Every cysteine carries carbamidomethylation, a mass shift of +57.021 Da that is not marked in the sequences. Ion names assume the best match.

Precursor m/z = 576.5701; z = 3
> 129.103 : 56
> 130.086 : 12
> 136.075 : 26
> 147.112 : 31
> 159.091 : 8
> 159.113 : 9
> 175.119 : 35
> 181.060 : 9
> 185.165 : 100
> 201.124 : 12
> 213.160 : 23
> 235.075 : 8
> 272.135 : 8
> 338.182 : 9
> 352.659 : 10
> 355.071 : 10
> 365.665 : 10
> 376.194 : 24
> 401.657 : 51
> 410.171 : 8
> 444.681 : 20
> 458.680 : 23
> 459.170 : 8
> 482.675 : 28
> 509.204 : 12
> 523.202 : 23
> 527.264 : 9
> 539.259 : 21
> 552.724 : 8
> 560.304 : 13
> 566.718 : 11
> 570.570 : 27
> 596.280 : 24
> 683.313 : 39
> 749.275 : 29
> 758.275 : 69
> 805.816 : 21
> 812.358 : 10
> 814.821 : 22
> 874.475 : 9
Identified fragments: 185.17 = a2 | 758.28 = y12++ | 683.31 = y6 | 175.12 = y1 | 749.28 = y12-H2O++ | 570.57 = parent-H2O+++ | 136.08 = imm(Y) | 596.28 = y5 | 376.19 = y3 | 213.16 = b2 | 814.82 = y13++ | 539.26 = y4 | 805.82 = y13-H2O++ | 201.12 = internal IS | 812.36 = y7 | 272.14 = y2-NH3 | 159.09 = imm(W)
Shortlist:
1) VISWYDNESGYSNR with a calcium ion in place of two protons (+37.947 Da); the site is not settled (probable)
Organism: Bacillus subtilis

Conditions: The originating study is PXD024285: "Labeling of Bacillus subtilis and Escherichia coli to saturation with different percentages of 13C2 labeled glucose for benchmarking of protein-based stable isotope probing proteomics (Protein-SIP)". Organisms in this study: Escherichia coli and Bacillus subtilis subsp. subtilis 6051-HGW. The sample: strain: ATCC 6051; material: cells; medium: Bacillus minimal medium with glucose; treatment: glucose-2-13C labeling; dose: 0% 13C2 glucose (natural abundance). The protease here was trypsin. The mass spectrometer used was Q Exactive Plus, with HCD as the fragmentation method.